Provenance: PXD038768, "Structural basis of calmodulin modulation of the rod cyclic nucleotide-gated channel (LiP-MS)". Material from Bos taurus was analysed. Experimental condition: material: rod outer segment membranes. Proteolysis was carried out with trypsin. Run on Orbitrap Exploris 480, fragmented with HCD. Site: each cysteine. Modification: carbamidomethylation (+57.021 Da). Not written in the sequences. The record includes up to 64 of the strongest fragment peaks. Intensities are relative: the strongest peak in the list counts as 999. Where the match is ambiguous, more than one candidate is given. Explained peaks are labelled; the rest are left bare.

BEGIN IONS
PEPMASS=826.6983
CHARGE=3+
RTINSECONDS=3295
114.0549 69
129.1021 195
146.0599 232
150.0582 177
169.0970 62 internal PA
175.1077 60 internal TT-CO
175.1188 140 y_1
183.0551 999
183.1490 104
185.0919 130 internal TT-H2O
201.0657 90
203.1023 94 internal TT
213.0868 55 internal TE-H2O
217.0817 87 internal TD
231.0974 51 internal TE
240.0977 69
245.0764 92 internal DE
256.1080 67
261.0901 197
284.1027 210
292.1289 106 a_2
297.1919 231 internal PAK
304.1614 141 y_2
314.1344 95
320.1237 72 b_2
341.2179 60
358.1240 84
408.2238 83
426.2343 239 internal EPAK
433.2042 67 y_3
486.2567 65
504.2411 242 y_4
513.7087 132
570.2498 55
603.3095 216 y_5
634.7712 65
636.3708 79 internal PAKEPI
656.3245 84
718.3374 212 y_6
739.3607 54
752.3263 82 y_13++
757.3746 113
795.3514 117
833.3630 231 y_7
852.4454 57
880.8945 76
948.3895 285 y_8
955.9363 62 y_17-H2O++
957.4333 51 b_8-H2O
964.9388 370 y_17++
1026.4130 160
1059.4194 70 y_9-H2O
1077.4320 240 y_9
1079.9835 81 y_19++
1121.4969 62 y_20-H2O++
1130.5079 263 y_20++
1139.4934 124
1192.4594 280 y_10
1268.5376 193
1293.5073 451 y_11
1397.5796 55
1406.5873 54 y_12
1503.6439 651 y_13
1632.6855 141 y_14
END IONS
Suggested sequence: W[Dioxidation]TTEPAKEPITDEDDDVAEER, strong, 90%
Modifications: dioxidation on W1
Chemical formula: C103H156N26O45
Mass error: +0.5 ppm
Intensity explained: 59%
From protein: Retinal-specific phospholipid-transporting ATPase ABCA4 (ABCA4, F1MWM0)
Position in protein: 1903-1923
Organism: Bos taurus
Order taken from the database: T3-E4, P5-K7